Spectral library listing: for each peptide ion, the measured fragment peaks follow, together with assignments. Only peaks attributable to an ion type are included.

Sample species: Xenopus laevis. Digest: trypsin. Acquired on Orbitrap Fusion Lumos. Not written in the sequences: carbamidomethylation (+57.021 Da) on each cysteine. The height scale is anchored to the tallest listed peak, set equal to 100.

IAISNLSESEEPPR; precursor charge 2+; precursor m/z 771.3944
157.1331,48 <a2>;
175.1186,28 <y1>;
185.1282,97 <b2>;
200.1393,11 <internal-NL-CO>;
201.1232,27 <internal-IS>;
202.0822,24 <internal-SN>;
228.1344,14 <internal-NL>;
272.1689,11 <y2>;
297.1561,11 <internal-ISN-H2O>;
298.2115,17 <b3>;
315.1679,22 <internal-ISN>;
352.1976,16 <y3-NH3>;
369.2246,100 <y3>;
386.2032,12 <internal-AISN>;
428.2513,12 <internal-ISNL>;
498.2696,15 <y4>;
499.2890,16 <b5>;
612.3702,11 <b6>;
714.3386,15 <y6>;
843.3812,22 <y7>;
930.4158,74 <y8>;
1043.4980,18 <y9>;
1157.5341,16 <y10>;
1244.5690,35 <y11>
Confidence in the match: firm